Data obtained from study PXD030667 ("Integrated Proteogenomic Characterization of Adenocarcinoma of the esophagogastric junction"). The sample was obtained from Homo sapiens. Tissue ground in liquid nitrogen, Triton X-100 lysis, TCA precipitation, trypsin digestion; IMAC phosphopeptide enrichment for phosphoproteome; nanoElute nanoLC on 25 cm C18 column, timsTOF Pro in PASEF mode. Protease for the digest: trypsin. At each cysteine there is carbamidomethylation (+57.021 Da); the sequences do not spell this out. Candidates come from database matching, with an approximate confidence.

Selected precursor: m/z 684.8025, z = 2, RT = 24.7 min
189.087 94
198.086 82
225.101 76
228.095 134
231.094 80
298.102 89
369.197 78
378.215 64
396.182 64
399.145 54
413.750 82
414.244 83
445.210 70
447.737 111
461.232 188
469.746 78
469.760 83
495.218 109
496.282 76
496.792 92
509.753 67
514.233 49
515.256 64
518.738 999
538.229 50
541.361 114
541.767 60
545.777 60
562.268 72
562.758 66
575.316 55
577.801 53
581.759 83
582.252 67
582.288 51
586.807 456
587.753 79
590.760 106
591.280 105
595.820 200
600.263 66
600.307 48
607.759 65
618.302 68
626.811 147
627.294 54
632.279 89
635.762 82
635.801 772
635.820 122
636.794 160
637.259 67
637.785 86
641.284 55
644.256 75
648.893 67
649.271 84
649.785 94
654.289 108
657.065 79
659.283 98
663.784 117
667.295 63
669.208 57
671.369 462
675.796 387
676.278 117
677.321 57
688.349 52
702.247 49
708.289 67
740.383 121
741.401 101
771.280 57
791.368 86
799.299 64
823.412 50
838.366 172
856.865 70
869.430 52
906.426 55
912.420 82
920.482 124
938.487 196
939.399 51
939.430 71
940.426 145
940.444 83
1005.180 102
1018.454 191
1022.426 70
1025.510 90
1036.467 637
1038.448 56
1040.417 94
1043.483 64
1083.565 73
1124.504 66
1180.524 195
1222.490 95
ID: STGSPTS(+79.97)PLNAEK [99%]
Mods: phosphorylation on S7 | Theoretical neutral mass: 1367.5970 Da | Intensity explained: 41% | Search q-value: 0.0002 | Observed mass: 1367.590 Da | Peptide ends: one end was not made by the enzyme | Order not shown by the fragments: G3-S4, P8-L9, A11-E12
Assignments: 189.09 = b2; 228.10 = b3-18; 461.23 = y4; 469.75 = y9-98^2+; 518.74 = y9^2+; 541.77 = y11-98^2+; 581.76 = y11-18^2+; 582.25 = y11-17^2+; 590.76 = y11^2+; 600.26 = b7-98; 632.28 = y12-18^2+; 635.82 = prec-98^2+; 641.28 = y12^2+; 671.37 = y6; 675.80 = prec-18^2+; 740.38 = y7-98; 838.37 = y7; 938.49 = y9-98; 939.43 = y8; 1018.45 = y9-18; 1022.43 = b10; 1025.51 = y10-98; 1036.47 = y9; 1124.50 = b12-98; 1180.52 = y11; 1222.49 = b12